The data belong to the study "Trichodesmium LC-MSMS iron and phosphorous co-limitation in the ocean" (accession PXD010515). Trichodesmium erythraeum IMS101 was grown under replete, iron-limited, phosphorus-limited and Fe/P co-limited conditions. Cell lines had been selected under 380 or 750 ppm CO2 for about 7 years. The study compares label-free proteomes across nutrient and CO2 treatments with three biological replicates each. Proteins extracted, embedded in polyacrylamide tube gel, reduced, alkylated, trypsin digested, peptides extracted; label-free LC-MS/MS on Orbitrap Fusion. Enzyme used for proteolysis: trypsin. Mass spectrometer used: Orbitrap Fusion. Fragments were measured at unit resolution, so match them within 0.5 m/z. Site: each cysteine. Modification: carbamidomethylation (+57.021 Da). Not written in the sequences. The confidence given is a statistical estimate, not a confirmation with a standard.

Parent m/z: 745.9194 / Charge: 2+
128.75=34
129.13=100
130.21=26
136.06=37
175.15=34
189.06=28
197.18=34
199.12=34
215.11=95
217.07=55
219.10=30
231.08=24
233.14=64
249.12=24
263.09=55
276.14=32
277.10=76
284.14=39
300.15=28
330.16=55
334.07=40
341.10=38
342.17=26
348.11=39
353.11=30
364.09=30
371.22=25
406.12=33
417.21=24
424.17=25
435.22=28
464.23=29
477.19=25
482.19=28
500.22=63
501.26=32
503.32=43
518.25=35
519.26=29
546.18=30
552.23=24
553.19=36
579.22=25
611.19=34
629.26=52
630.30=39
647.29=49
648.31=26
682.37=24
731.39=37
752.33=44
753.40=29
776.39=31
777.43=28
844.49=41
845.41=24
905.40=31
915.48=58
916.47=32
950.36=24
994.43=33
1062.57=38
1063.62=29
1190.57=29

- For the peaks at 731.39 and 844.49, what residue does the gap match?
  They sit 113.10 apart, and that matches leucine or isoleucine (L/I) (residue mass 113.08).

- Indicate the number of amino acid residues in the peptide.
  A total of 14 residues.

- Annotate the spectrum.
  m/z 175.15: y1
m/z 284.14: b3-NH3
m/z 330.16: a4
m/z 341.10: b4-NH3
m/z 503.32: y4
m/z 629.26: b7-H2O
m/z 647.29: b7
m/z 648.31: b7 M+1
m/z 682.37: y13(2+)
m/z 731.39: y6
m/z 844.49: y7
m/z 845.41: y7 M+1
m/z 915.48: y8
m/z 916.47: y8 M+1
m/z 1062.57: y9
m/z 1063.62: y9 M+1
m/z 1190.57: y11

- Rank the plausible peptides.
    QATGAFALIDSLKR (very strong)

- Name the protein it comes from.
  Acetolactate synthase (Tery_2843, Q110Q7), residues 11 to 24.

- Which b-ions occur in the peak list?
  b7.